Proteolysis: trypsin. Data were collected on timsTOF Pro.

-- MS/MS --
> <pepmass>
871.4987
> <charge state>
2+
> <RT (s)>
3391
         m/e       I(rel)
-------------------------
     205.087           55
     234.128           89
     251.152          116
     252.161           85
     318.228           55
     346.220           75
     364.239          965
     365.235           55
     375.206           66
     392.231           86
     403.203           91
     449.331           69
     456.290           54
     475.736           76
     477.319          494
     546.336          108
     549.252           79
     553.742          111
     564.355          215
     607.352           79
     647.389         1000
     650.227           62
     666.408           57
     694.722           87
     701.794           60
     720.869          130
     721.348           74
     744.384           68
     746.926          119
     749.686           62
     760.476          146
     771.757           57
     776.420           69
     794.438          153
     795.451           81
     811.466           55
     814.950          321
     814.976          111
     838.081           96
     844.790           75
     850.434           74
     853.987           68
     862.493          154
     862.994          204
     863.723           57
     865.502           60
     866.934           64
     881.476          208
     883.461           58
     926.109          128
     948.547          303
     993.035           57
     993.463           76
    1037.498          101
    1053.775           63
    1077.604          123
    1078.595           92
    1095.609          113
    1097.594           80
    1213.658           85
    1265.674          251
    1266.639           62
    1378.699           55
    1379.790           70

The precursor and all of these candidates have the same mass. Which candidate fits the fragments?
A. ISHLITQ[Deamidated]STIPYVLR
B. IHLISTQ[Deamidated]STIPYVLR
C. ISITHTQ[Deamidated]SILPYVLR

The peptide is IHLISTQ[Deamidated]STIPYVLR (B). The number of matched b and y ions is 9 for A, 13 for B and 4 for C.

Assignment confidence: confident
Ions assigned: 647.389 (y5), 364.239 (b3), 477.319 (b4), 814.950 (y14(2+)), 948.547 (y8), 1265.674 (y11), 564.355 (b5), 881.476 (b8), 862.994 (precursor-17(2+)), 862.493 (precursor-18(2+)), 794.438 (b7), 760.476 (y6), 1077.604 (y9), 251.152 (b2), 1095.609 (b10), 546.336 (b5-18), 1078.595 (b10-17), 346.220 (b3-18), 776.420 (b7-18)